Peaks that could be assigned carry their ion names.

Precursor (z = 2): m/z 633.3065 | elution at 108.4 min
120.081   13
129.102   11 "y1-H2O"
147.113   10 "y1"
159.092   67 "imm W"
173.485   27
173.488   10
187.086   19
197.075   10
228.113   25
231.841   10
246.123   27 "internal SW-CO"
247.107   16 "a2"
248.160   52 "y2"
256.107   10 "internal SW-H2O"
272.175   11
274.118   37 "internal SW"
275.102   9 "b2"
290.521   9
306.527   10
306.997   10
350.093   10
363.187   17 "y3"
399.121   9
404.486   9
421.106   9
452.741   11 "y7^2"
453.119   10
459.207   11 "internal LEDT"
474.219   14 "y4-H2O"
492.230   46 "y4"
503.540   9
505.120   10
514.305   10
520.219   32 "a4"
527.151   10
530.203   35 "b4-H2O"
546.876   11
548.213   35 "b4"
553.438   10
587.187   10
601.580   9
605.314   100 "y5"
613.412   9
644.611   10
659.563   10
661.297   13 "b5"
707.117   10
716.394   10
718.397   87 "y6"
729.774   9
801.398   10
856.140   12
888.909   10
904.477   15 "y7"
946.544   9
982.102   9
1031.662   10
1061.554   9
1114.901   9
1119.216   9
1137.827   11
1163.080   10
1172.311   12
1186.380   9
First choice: [Gln->pyro-Glu]-QYSWLLEDTK
P(correct): 0.99
Formula: C59H84N12O19; Precursor error: +0.7 ppm; Cleavages seen: 8 of 9; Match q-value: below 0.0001; Order not fixed by the main ion series: Q1-Y2

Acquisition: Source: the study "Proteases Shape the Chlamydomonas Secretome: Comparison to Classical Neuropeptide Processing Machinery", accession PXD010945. Species of origin: Chlamydomonas reinhardtii. Sample conditions: material: soluble secretome of mating gametes; extract: SDS-PAGE gel slice, tryptic digest. Digestion: trypsin. The spectra were recorded on Orbitrap Fusion.